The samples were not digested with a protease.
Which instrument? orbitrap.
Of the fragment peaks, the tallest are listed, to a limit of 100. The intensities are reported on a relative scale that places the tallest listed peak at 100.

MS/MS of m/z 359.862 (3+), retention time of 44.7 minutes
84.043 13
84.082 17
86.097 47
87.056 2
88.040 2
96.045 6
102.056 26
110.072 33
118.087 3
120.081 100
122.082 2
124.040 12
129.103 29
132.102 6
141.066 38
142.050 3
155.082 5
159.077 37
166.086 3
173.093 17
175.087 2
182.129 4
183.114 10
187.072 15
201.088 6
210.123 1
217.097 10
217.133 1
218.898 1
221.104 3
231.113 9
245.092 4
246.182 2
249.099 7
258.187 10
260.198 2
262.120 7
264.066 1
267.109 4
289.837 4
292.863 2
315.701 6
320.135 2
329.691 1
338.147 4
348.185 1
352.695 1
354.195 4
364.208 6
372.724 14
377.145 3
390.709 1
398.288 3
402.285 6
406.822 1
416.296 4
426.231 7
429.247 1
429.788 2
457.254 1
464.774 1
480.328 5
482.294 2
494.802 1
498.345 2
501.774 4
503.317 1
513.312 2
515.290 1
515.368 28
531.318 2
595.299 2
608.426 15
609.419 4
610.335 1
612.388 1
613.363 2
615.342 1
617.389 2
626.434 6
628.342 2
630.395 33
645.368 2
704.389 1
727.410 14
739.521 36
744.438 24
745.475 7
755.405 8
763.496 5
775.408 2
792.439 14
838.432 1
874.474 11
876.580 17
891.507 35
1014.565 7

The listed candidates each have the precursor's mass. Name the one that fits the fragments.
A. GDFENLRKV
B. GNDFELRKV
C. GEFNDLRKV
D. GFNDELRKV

The answer is GEFNDLRKV, option C. How many b and y ions does each candidate match? 5 for A, 5 for B, 11 for C and 5 for D.

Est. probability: 0.99
Peaks accounted for: 84.082 (immonium K-NH3), 86.097 (immonium L/I), 87.056 (immonium N), 88.040 (immonium D), 102.056 (immonium E), 118.087 (y(1)), 120.081 (immonium F), 159.077 (a(2)), 187.072 (b(2)), 246.182 (y(2)), 258.187 (y(4)++), 262.120 (internal FN), 315.701 (y(5)++), 364.208 (y(6)-NH3++), 372.724 (y(6)++), 377.145 (internal FND), 398.288 (internal LRK), 402.285 (y(3)), 498.345 (y(4)-NH3), 501.774 (y(8)-H2O++), 513.312 (internal DLRK), 515.368 (y(4)), 612.388 (y(5)-H2O), 613.363 (y(5)-NH3), 630.395 (y(5)), 727.410 (y(6)-NH3), 744.438 (y(6)), 874.474 (y(7)-NH3), 891.507 (y(7))